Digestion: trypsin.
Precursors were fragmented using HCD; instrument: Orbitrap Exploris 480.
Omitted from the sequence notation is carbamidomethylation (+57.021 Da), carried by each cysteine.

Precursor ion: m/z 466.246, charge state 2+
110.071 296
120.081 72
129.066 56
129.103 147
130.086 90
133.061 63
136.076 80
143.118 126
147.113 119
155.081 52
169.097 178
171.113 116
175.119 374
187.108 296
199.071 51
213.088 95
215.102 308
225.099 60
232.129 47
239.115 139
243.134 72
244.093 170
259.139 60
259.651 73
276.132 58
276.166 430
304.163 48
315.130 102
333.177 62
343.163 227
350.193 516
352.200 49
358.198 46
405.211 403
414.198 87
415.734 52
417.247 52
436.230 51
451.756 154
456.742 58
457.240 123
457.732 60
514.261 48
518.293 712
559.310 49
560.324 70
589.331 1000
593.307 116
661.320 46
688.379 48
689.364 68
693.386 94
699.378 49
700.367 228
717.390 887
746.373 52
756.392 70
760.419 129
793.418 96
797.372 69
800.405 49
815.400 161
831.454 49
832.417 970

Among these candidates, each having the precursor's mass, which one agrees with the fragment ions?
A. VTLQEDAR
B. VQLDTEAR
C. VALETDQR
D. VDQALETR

D, i.e. VDQALETR. Number of matched b and y ions: 2 for A, 2 for B, 3 for C and 11 for D.

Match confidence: firm
Peak assignments: 175.119 is y(1)+; 187.108 is a(2)+; 215.102 is b(2)+; 243.134 is int. LE; 244.093 is int. DQ; 259.139 is y(2)-NH3+; 259.651 is y(4)++; 276.166 is y(2)+; 315.130 is int. DQA; 343.163 is b(3)+; 350.193 is y(6)-H2O++; 405.211 is y(3)+; 414.198 is b(4)+; 457.240 is prec-H2O++; 457.732 is prec-NH3++; 518.293 is y(4)+; 589.331 is y(5)+; 699.378 is y(6)-H2O+; 700.367 is y(6)-NH3+; 717.390 is y(6)+; 832.417 is y(7)+